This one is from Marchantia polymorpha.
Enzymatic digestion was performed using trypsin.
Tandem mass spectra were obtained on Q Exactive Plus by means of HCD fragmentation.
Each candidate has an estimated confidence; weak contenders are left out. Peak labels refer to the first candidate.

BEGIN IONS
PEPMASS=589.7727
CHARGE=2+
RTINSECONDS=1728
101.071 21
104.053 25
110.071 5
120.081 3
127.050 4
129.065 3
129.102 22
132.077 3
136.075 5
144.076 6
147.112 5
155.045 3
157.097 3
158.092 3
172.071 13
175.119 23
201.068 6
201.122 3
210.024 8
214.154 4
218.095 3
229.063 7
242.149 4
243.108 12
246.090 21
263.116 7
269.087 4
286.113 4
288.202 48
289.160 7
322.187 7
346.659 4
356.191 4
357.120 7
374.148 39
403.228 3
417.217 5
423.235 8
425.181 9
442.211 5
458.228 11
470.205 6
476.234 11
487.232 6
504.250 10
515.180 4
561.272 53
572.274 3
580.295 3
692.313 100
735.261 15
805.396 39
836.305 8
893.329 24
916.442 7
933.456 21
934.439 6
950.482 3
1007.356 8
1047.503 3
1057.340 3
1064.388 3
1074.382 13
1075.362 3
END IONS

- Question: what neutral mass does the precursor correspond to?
  Subtract 1.00728 from the m/z and multiply the result by 2: 1177.531 Da.

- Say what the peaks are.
  y1 +R = 175.12; y3 +GG = 289.16; y4 +Q = 417.22; y5 +S = 504.25; y6 +G = 561.27; y7 +M = 692.31; y7++ = 346.66; y8 +I = 805.40; y9 +Q = 933.46; y10 +N = 1047.50; b2 +MN = 246.09; b3 +Q = 374.15; b4 +I = 487.23; y1-NH3 = 158.09; y9-H2O++ = 458.23; b2-NH3 = 229.06; b3-NH3 = 357.12; b4-NH3 = 470.21; a2 = 218.10; int QI-CO = 214.15; int QI = 242.15; int NQ = 243.11; int NQI = 356.19; immonium Q = 101.07; immonium M = 104.05

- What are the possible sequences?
  MNQIMGSQGGR
Estimated confidence: 99%

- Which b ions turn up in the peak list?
  b2, b3 and b4.

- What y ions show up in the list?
  y1, y3, y4, y5, y6, y7, y8, y9 and y10.

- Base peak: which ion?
  m/z 692.313 = y7; the last 7 residues (MGSQGGR), charge 1+.